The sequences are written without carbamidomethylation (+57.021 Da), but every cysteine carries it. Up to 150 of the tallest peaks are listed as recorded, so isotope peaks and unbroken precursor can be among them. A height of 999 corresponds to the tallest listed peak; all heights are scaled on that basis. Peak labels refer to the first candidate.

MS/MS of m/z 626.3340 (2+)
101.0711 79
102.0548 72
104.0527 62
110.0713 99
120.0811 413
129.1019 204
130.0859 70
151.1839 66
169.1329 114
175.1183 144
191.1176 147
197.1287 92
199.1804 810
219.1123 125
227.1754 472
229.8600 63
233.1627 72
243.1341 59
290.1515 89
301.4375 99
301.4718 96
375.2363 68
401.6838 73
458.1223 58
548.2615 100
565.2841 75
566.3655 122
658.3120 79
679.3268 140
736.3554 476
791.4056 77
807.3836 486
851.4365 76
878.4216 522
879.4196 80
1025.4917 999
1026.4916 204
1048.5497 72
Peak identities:
ion	m/z
y9	1025.49
a2	199.18
y8	878.42
y7	807.38
y6	736.36
b2	227.18
immonium F	120.08
y9 iso1	1026.49
internal FA-CO	191.12
y1	175.12
y5	679.33
internal FA	219.11
y4-NH3	548.26
y8 iso1	879.42
y4	565.28
Matches:
* IIFAAGNFWGR, confident, 99%
Modifications: none
Elemental formula: C61H86N16O13
Calculated monoisotopic mass: 1250.6560 Da
Precursor mass error: -2.1 ppm
Matched intensity: 73%
Bond coverage: 7 of 10

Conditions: The sample was prepared from Sus scrofa domesticus. The proteins were cleaved with trypsin. Spectra were acquired by HCD fragmentation; the instrument was Q Exactive HF.